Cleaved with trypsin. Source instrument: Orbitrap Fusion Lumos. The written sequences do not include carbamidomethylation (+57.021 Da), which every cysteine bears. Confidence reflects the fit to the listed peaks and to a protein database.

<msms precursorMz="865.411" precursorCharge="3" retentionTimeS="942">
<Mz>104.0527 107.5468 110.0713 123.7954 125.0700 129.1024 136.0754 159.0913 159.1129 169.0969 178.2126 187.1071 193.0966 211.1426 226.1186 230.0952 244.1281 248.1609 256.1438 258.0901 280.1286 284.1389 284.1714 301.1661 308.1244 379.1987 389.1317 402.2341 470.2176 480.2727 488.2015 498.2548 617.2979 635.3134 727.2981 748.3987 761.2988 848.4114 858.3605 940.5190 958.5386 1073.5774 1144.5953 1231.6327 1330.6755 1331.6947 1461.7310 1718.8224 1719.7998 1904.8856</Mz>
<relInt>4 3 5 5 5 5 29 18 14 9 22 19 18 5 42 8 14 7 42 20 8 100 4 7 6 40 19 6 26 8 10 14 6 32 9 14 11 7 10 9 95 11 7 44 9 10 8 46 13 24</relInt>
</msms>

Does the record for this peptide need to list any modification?
The answer is no.

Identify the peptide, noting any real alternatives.
VSGYPWWPCMVSADPLLHSYTK
Confidence: 0.99

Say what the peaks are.
immonium M: 104.0527
immonium H: 110.0713
y1-H2O: 129.1024
immonium Y: 136.0754
immonium W: 159.0913
a2: 159.1129
b2-H2O: 169.0969
b2: 187.1071
int PL: 211.1426
b3-H2O: 226.1186
int PC-CO: 230.0952
b3: 244.1281
y2: 248.1609
int PW-CO: 256.1438
int PC: 258.0901
int PW: 284.1389
int SGY: 308.1244
int PCM: 389.1317
int PWW: 470.2176
int PCMV: 488.2015
y4: 498.2548
y5-H2O: 617.2979
y5: 635.3134
int PWWPC: 727.2981
y6: 748.3987
y8-H2O: 940.5190
y8: 958.5386
y9: 1073.5774
y10: 1144.5953
y11: 1231.6327
y12: 1330.6755
y13: 1461.7310
y15: 1718.8224
y16: 1904.8856

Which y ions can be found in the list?
y2, y4, y5, y6, y8, y9, y10, y11, y12, y13, y15 and y16.

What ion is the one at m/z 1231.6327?
It is y11 at m/z 1231.6327: the last 11 residues (SADPLLHSYTK), charge 1+.

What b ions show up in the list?
b2 and b3.